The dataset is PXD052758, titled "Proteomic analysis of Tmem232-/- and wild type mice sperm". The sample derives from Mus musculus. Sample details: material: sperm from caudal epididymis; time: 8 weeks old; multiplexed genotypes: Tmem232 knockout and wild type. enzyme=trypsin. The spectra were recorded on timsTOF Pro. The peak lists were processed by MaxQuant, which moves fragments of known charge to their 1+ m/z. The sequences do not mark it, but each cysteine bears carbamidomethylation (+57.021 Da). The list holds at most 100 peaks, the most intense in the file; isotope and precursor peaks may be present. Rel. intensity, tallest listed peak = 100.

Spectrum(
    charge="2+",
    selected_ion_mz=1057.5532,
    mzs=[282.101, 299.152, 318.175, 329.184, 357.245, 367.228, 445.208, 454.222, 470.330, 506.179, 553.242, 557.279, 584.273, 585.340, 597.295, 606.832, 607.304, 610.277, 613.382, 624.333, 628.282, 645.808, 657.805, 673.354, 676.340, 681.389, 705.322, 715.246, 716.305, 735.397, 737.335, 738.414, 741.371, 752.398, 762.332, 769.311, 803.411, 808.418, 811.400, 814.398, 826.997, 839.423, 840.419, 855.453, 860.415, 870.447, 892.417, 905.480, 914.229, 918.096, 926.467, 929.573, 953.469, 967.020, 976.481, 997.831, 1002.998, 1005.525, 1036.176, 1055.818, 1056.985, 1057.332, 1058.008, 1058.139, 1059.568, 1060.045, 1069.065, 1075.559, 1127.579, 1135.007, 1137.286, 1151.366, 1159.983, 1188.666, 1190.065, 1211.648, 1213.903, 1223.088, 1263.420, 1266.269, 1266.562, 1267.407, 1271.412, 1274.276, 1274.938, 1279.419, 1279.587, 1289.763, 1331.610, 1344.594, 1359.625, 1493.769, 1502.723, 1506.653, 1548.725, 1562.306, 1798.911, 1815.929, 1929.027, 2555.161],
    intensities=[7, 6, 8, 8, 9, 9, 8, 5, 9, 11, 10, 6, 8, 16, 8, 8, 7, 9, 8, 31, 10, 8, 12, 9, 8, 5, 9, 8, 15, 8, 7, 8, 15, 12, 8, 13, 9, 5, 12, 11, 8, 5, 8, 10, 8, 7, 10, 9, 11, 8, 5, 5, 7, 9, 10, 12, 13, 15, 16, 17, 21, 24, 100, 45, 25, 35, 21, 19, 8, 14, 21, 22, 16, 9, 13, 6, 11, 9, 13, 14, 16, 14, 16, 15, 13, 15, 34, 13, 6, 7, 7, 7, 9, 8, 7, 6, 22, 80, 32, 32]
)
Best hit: NALPDIQSSLATSGSSDLPLK
Probability correct: 99%
Mods: none | Chemical formula: C90H152N24O34 | Precursor error: +0.7 ppm | Intensity explained: 19% | From protein: cAMP-dependent protein kinase inhibitor beta (Pkib, Q04758) | Protein positions: 42-62 | Taxon: Mus musculus | Precursor neutral mass: 2113.092 Da
Fragment assignments: 1815.929: y18; 1929.027: y19; 624.333: b6; 1798.911: y18-NH3; 1075.559: y11; 752.398: b7; 1188.666: y12; 470.330: y4; 673.354: y14-NH3²⁺; 357.245: y3; 329.184: int(IQS); 607.304: b6-NH3; 1211.648: b12; 839.423: b8; 926.467: b9